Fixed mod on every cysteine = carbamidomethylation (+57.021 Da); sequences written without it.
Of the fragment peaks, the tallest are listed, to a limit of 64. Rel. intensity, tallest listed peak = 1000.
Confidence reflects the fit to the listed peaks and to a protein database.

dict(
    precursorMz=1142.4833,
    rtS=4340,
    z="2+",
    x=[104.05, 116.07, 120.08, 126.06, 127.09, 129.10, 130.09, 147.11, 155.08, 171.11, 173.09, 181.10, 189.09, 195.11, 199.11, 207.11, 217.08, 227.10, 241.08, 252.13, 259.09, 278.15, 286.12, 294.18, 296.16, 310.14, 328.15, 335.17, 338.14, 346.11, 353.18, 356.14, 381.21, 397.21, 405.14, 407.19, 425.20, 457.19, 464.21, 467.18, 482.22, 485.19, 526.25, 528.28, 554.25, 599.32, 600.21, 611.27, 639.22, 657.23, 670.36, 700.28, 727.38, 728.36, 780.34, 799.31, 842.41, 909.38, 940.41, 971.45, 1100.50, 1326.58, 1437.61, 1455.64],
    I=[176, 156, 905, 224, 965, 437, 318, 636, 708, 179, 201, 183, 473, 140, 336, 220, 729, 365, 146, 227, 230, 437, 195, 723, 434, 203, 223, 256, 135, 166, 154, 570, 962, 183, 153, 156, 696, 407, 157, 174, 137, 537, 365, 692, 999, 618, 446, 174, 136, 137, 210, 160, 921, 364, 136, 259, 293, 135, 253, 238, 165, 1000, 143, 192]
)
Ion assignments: {"104.05": "Imm-M", "120.08": "Imm-F", "127.09": "int(GP-28)", "129.10": "y1-18", "130.09": "y1-17", "147.11": "y1", "155.08": "int(GP)", "171.11": "int(PT-28)", "181.10": "int(PT-18)", "189.09": "a2", "195.11": "int(PP)", "199.11": "int(PT)", "217.08": "b2", "227.10": "int(EP)", "241.08": "int(EE-18)", "252.13": "int(GPP)", "259.09": "int(EE)", "278.15": "int(PPT-18)", "286.12": "int(MGP)", "294.18": "y2", "296.16": "int(PPT)", "310.14": "int(PTE-18)", "328.15": "int(PTE)", "338.14": "int(EEP-18)", "353.18": "int(GPPT)", "356.14": "int(EEP)", "381.21": "y3", "405.14": "b4", "425.20": "int(PPTE)", "457.19": "int(PTEE)", "485.19": "int(EEPE)", "528.28": "y4", "554.25": "int(PPTEE)", "599.32": "y5", "600.21": "int(PEEED)", "657.23": "int(PEEEDG)", "670.36": "y6", "727.38": "y7", "842.41": "y8", "940.41": "y17^2", "971.45": "y9", "1100.50": "y10", "1326.58": "y12", "1437.61": "y13-18", "1455.64": "y13"}
Candidate: SEMGPPTEEPEEEDGAAFSFK
Est. probability: 99%
Other contenders: none found
Mods: none | Molecular formula: C98H142N22O39S | Mass error: -0.2 ppm | Intensity explained: 84% | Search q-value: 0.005 | Taxon: Mus musculus | Measured neutral mass: 2282.952 Da | Termini: one end was not made by the enzyme | Residues whose order the peaks leave open: S1-E2, M3-G4, P5-E8, P10-E11

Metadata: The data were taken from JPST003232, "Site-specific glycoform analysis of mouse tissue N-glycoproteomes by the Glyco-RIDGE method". Biological source: Mus musculus. Experimental condition: material: stomach. Peptides were generated by digestion with trypsin. Spectra from LTQ Orbitrap Velos.